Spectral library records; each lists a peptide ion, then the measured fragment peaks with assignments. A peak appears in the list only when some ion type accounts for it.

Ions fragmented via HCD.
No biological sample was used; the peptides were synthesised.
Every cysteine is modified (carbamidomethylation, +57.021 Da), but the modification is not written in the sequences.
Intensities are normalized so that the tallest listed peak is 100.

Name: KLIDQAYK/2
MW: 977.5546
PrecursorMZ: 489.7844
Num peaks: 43
129.1023 100 y1-H2O
130.0864 18 y1-NH3
136.0758 27 imm(Y)
147.1129 23 y1
199.1804 6 int. LI-CO
200.1030 5 int. QA
207.1129 2 int. AY-CO
214.1912 4 a2
224.1757 8 b2-H2O
225.1595 7 b2-NH3
227.1754 6 int. LI
229.1180 3 int. ID
235.1074 2 int. AY
242.1862 5 b2
244.0927 15 int. DQ
292.1654 5 y2-H2O
310.1761 31 y2
315.1297 30 int. DQA
327.2754 2 a3
337.2597 4 b3-H2O
338.2426 2 b3-NH3
342.2027 4 int. LID
355.2703 4 b3
357.1764 18 int. IDQ
363.1652 4 int. QAY
381.2133 18 y3
428.2139 21 int. IDQA
453.2749 2 b4-NH3
470.2959 5 b4
478.1928 5 int. DQAY
481.2720 3 prec-NH3++
492.2460 14 y4-NH3
509.2718 16 y4
581.3303 5 b5-NH3
598.3568 3 b5
607.2690 2 y5-NH3
624.2970 20 y5
641.4006 2 a6
651.3871 2 b6-H2O
652.3677 3 b6-NH3
669.3948 5 b6
737.3831 30 y6
850.4672 22 y7
Certainty: 0.99

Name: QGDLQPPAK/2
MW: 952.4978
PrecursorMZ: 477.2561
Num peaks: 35
101.0710 3 a1
129.1023 8 y1-H2O
130.0862 4 y1-NH3
147.1129 8 y1
158.0926 1 a2
168.0769 3 b2-H2O
169.0606 3 b2-NH3
169.0968 1 int. PA
186.0873 2 b2
195.1126 2 int. PP
201.1232 4 y2-NH3
218.1497 4 y2
226.1183 1 int. QP
229.1187 1 int. DL
242.1497 3 int. LQ
266.1501 4 int. PPA
283.1036 5 b3-H2O
284.0863 5 b3-NH3
297.1916 1 y3-H2O
301.1139 2 b3
315.2026 23 y3
394.2455 6 y4-H2O
396.1880 7 b4-H2O
397.1711 7 b4-NH3
412.2552 100 y4
414.1988 4 b4
468.2512 39 prec-H2O++
523.2880 13 y5-NH3
524.2431 23 b5-H2O
540.3133 5 y5
621.2978 2 b6-H2O
653.4012 4 y6
768.4215 5 y7
789.3915 3 b8-H2O
825.4441 6 y8
Certainty: 0.99

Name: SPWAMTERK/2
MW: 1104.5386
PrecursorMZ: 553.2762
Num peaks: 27
129.1021 13 y1-H2O
130.0859 6 y1-NH3
147.1129 13 y1
157.0970 39 a2
159.0917 38 imm(W)
185.0923 33 b2
230.1282 5 int. WA-CO
256.1440 4 int. PW-CO
258.1227 6 int. WA
284.1394 7 int. PW
303.2140 14 y2
353.1641 4 b3-H2O
371.1714 35 b3
432.2571 8 y3
442.2086 34 b4
452.2298 5 y7-H2O++
452.7209 16 y7-NH3++
461.2343 67 y7++
480.2242 5 b8++
509.7611 77 y8++
533.3015 32 y4
544.2722 62 prec-H2O++
573.2551 6 b5
664.3445 72 y5
735.3832 100 y6
903.4532 4 y7-H2O
921.4614 77 y7
Certainty: 0.99